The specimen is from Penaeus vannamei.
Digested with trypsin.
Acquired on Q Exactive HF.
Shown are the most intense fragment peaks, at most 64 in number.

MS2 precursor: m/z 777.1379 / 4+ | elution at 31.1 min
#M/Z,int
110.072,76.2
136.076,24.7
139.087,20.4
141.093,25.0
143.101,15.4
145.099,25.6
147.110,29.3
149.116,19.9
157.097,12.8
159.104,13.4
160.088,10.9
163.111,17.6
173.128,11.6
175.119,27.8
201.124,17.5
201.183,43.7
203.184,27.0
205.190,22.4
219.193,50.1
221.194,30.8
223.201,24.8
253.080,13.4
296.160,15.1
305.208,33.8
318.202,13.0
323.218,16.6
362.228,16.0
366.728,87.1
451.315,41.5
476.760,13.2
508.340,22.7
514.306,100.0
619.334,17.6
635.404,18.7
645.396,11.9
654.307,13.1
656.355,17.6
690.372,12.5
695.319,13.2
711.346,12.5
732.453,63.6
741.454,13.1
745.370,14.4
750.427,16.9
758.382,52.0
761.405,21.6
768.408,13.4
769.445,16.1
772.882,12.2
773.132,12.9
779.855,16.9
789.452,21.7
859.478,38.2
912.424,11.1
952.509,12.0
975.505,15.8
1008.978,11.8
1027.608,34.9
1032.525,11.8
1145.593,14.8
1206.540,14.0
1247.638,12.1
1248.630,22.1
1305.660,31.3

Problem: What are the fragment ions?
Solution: 451.315 = y1 +K[iTRAQ8plex]; 508.340 = y2 +G; 645.396 = y3 +H; 789.452 = y5 +GS; 952.509 = y6 +Y; 476.760 = y6²⁺; 912.424 = y13²⁺; 654.307 = y14³⁺ +H; 362.228 = b1 +[iTRAQ8plex]-G; 619.334 = b4 +AAD; 690.372 = b5 +A; 761.405 = b6 +A; 975.505 = b8 +VD; 1032.525 = b9 +G; 1145.593 = b10 +L; 1008.978 = b17²⁺; 772.882 = precursor-NH3⁴⁺; 110.072 = imm H; 136.076 = imm Y; 773.132 = precursor-NH3⁴⁺+i

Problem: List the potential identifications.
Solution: [iTRAQ8plex]-GAADAAVDGLHENTEFNHYGSHGK[iTRAQ8plex]
How sure: secure

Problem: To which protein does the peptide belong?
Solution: Hemocyanin subunit L1 (A0A059TGC6), residues 611 to 634; it is shared, with other genes numbering 3.

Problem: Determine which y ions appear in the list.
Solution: y1, y2, y3, y5, y6, y13 and y14.